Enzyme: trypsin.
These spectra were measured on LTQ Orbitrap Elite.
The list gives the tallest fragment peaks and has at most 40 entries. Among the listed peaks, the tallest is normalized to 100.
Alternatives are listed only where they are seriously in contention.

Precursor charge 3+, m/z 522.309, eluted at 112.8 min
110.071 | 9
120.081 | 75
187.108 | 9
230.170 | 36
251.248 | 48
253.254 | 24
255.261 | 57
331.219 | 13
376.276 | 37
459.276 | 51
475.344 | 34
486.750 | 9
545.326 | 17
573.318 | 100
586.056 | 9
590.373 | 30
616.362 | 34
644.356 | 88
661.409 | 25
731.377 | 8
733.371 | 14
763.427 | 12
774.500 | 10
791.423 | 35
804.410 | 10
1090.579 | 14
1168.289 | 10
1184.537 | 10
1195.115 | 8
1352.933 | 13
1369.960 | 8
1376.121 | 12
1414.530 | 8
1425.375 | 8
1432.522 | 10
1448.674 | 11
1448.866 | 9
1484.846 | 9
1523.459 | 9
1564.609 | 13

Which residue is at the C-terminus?
Lysine, K.

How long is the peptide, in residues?
Peptide length = 10 residues.

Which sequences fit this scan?
(tmt)-TQNAFLADVK(tmt) (very high, 99%)

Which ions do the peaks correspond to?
{"b_3": 573.318, "b_4": 644.356, "imm(F)": 120.081, "b_2": 459.276, "y_1": 376.276, "intact tag": 230.170, "b_5": 791.423, "a_4": 616.362, "y_2": 475.344, "y_3": 590.373, "y_4": 661.409, "a_3": 545.326, "b_8": 1090.579, "b_1": 331.219, "a_5": 763.427, "y_5": 774.500}

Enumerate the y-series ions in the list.
y1, y2, y3, y4 and y5.

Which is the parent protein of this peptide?
C-type lectin domain-containing protein (MGAL_10B066371, A0A8B6DQ42), residues 78 to 87.